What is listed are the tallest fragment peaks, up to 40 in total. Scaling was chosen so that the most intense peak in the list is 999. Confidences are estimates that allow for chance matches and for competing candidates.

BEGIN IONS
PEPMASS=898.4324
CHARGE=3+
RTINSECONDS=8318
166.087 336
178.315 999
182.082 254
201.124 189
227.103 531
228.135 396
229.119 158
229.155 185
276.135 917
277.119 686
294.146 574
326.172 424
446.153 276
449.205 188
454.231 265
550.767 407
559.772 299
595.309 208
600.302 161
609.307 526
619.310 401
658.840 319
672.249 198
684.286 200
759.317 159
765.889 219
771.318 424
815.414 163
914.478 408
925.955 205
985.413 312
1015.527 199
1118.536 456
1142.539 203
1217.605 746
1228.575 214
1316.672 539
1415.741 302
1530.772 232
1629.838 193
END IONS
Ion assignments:
m/z 276.135: y2-H2O
m/z 1217.605: b11
m/z 277.119: y2-NH3
m/z 294.146: y2
m/z 1316.672: b12
m/z 227.103: internal-PE
m/z 609.307: b11^2
m/z 1118.536: b10
m/z 326.172: internal-PEV
m/z 914.478: b8
m/z 550.767: b10-H2O^2
m/z 619.310: y5
m/z 228.135: internal-VQ
m/z 166.087: y1
m/z 658.840: b12^2
m/z 1415.741: b13
m/z 559.772: b10^2
m/z 446.153: internal-SQDD
m/z 454.231: internal-PEVQ
m/z 1530.772: b14
m/z 765.889: b14^2
m/z 1142.539: b21-NH3^2
m/z 1015.527: b9
m/z 1629.838: b15
m/z 201.124: internal-IS
m/z 815.414: b7
m/z 600.302: b11-H2O^2
m/z 229.119: internal-EV
Rank 1: MISRTPEVTCVVVDVSQDDPEVQF
Confidence: firm
Modifications: none; Order not shown by the fragments: M1-E7, S16-D19, P20-V22

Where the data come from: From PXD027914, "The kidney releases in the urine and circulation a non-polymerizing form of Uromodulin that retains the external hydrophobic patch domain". Species: Homo sapiens. The sample: method: Orbitrap Fusion Lumos, chymotrypsin digest, EThcD. Cleavage enzyme: chymotrypsin. Peptide fragmentation: HCD.